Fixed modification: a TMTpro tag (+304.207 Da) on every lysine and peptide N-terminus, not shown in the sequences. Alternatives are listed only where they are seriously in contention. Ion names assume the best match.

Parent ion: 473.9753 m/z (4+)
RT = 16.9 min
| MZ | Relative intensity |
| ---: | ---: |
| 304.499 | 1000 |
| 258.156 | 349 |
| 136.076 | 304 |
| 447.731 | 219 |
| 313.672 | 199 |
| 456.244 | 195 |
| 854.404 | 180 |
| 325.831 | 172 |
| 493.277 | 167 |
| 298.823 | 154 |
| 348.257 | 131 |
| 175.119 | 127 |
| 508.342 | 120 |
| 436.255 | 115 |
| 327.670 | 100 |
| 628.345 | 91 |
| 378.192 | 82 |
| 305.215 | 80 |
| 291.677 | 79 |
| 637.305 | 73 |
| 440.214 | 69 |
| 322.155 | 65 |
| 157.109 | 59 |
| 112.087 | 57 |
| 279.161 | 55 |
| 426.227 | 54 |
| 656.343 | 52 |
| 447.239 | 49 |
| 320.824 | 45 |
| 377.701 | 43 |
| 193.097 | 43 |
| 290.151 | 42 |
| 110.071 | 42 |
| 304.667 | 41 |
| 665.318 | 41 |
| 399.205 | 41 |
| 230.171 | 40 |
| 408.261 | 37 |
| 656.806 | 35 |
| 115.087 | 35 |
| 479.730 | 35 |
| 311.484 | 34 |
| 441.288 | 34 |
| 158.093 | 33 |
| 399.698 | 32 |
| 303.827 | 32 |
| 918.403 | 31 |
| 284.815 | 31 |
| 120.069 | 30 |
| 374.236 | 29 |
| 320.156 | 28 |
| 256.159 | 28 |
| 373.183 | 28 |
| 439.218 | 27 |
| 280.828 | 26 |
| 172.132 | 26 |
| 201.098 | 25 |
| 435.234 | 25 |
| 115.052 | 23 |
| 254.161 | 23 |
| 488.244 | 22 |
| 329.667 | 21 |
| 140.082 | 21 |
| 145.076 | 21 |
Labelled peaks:
y1: 175.119
y2: 322.155
y7++: 488.244
y7+++: 325.831
b1: 436.255
b2: 493.277
b3: 656.343
b5: 918.403
y1-H2O: 157.109
y1-NH3: 158.093
y2-CH4SO: 258.156
y3-CH4SO: 373.183
y7-CH4SO++: 456.244
y7-NH3++: 479.730
b5-CH4SO: 854.404
a1: 408.261
a3: 628.345
imm R-NH3: 112.087
imm Y: 136.076
intact tag: 305.215
Ranking:
1. MGYM[+15.9949]DPRERDM[+15.9949]R (high, 98%)
Molecular formula: C70[13C]7H126N22[15N]2O25S3; Monoisotopic mass: 1891.8664 Da; Share of listed intensity explained: 40%; Backbone bonds with an ion: 6 of 11; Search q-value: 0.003; Organism: Homo sapiens; Precursor neutral mass: 1891.872 Da; Residues whose order the peaks leave open: M4-D5, P6-D10

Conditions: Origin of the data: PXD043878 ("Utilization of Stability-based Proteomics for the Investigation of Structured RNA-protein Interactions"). Sample source (organism): Homo sapiens. Recorded for this sample: strain: LNCaP; material: nuclear lysate. Digestion: trypsin. Spectra were recorded on Orbitrap Exploris 480 using HCD fragmentation.